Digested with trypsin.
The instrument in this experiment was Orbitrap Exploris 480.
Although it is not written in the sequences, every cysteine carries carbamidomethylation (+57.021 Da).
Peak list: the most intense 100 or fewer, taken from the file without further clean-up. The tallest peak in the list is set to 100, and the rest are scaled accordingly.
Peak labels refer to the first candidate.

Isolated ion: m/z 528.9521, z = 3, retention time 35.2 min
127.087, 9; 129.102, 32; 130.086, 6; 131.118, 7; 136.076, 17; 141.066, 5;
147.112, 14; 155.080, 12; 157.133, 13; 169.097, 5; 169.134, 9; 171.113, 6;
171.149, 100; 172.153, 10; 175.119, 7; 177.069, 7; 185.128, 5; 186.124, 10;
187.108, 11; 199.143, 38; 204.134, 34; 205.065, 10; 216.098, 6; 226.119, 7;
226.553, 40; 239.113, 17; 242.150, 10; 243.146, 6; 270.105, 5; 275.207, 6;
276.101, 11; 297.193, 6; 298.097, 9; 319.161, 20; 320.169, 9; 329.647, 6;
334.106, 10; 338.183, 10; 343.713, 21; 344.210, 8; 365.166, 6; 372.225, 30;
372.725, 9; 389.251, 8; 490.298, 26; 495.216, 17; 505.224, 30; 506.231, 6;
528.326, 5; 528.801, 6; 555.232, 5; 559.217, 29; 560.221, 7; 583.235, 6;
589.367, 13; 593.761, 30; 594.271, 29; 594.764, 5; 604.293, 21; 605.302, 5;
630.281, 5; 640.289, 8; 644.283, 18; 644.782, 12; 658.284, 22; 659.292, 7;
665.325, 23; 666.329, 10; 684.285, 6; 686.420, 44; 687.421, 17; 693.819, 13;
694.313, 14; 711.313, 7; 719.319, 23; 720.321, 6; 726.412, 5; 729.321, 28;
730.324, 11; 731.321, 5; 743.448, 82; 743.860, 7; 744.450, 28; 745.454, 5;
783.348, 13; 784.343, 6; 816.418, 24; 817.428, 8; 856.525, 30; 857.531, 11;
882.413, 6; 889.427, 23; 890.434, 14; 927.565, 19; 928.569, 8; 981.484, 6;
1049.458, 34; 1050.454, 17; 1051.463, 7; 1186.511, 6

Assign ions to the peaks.
147.112 (y_1); 275.207 (y_2); 389.251 (y_3); 490.298 (y_4); 589.367 (y_5); 686.420 (y_6); 343.713 (y_6(2+)); 743.448 (y_7); 372.225 (y_7(2+)); 856.525 (y_8); 927.565 (y_9); 205.065 (b_2); 334.106 (b_3); 559.217 (b_6); 658.284 (b_7); 729.321 (b_8); 129.102 (y_1-H2O); 130.086 (y_1-NH3); 726.412 (y_7-NH3); 141.066 (b_2-CH4SO); 495.216 (b_6-CH4SO); 665.325 (b_8-CH4SO); 711.313 (b_8-H2O); 177.069 (a_2); 226.119 (GPA internal); 242.150 (AVA internal); 372.725 (y_7(2+) 13C); 560.221 (b_6 13C); 659.292 (b_7 13C); 666.329 (b_8-CH4SO 13C); 687.421 (y_6 13C); 730.324 (b_8 13C); 731.321 (b_8 13C2); 744.450 (y_7 13C); 745.454 (y_7 13C2); 857.531 (y_8 13C); 928.569 (y_9 13C)

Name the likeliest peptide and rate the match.
M(ox)GEGPAVAIGPVTNKK (prob. 99%)
Apparently also in the isolation window: VVVTHCGIDVGEDGK (3+, m/z 528.93): 199.143 (b_2); 204.134 (y_2); 319.161 (y_3); 505.224 (y_5); 604.293 (y_6); 719.319 (y_7); 889.427 (y_9); 981.484 (b_9); 1049.458 (y_10); 1186.511 (y_11)